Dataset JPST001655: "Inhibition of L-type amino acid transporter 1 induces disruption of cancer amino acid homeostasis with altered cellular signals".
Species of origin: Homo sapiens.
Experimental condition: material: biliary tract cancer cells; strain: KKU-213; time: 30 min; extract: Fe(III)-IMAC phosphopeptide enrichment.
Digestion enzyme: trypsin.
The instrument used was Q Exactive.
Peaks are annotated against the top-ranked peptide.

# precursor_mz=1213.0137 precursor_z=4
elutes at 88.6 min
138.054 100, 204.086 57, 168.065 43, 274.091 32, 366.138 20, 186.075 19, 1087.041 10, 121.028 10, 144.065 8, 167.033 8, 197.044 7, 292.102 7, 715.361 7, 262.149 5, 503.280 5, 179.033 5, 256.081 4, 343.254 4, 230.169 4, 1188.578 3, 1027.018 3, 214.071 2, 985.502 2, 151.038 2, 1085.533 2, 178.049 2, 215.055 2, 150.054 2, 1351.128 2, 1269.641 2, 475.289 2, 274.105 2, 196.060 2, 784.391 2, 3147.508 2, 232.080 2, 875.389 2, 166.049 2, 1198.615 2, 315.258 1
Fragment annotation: 262.15 = y2, 343.25 = b1, 503.28 = b2, 715.36 = b4, 875.39 = b5, 1085.53 = b7, 1198.62 = b8, 1269.64 = b9, 315.26 = a1, 475.29 = a2, 138.05 = ox HexNAc fragment, 144.07 = ox HexNAc fragment, 168.07 = ox HexNAc-2H2O, 186.08 = ox HexNAc-H2O, 204.09 = ox HexNAc, 274.09 = ox NeuAc-H2O, 292.10 = ox NeuAc, 366.14 = ox HexHexNAc, 985.50 = Y0++, 1087.04 = Y1++, 1188.58 = Y2++, 230.17 = tag ion
Interpretation: [TMT6plex]-LC[Carbamidomethyl]PDC[Carbamidomethyl]PLLAPLNDSR with an N-glycan of about 2879 Da, composition not settled, probability 90%
Precursor neutral mass: 4848.026 Da